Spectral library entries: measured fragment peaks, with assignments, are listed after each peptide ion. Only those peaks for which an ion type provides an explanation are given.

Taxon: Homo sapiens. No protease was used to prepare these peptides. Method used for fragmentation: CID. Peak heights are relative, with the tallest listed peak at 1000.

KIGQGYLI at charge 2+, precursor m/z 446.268
132.102,76 = y1 / 242.187,71 = b2 / 245.186,148 = y2 / 334.176,44 = GYL internal / 380.721,91 = b7++ /
410.240,34 = b4-NH3 / 427.267,86 = b4 / 465.270,37 = y4 / 484.285,19 = b5 / 647.352,254 = b6 /
650.352,119 = y6 / 743.415,21 = b7-NH3 / 760.436,1000 = b7
Chance of being right: 99%

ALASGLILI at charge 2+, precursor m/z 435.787
132.102,78 = y1 / 157.133,26 = a2 / 185.128,23 = b2 / 227.175,73 = y2-H2O / 245.186,292 = y2 /
256.166,28 = b3 / 343.196,26 = b4 / 358.270,589 = y3 / 495.293,51 = b6-H2O / 513.303,818 = b6 /
528.376,39 = y5 / 608.380,57 = b7-H2O / 615.408,88 = y6 / 626.388,450 = b7 / 668.435,43 = y7-H2O /
686.446,78 = y7 / 711.476,20 = a8 / 721.464,72 = b8-H2O / 739.472,1000 = b8
Chance of being right: 99%

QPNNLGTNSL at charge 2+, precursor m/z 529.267
219.133,253 = y2 / 333.175,208 = y3 / 434.222,187 = y4 / 454.203,225 = b4 / 473.236,490 = y5-H2O /
474.219,250 = y5-NH3 / 491.245,792 = y5 / 550.262,566 = b5-NH3 / 567.288,1000 = b5 / 604.329,173 = y6 /
624.307,226 = b6 / 725.357,451 = b7 / 839.400,640 = b8 / 908.421,142 = b9-H2O / 909.413,150 = b9-NH3 /
926.434,599 = b9
Chance of being right: 99%

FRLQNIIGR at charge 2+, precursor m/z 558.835
287.150,361 = b2-NH3 / 304.177,152 = b2 / 572.354,245 = y5 / 659.363,200 = b5 / 683.385,158 = y6-NH3 /
700.411,239 = y6 / 744.452,164 = a6 / 772.447,424 = b6 / 813.495,1000 = y7 / 885.531,357 = b7 /
942.553,364 = b8
Chance of being right: 99%

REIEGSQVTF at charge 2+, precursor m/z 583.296
267.134,347 = y2 / 399.235,84 = b3 / 441.230,39 = b8-H2O++ / 450.233,147 = b8++ / 491.753,346 = b9-H2O++ /
494.261,41 = y4 / 500.757,1000 = b9++ / 528.279,92 = b4 / 638.313,49 = y6 / 672.331,95 = b6 /
767.356,62 = y7 / 800.391,268 = b7 / 899.459,964 = b8 / 1000.507,209 = b9
Chance of being right: 99%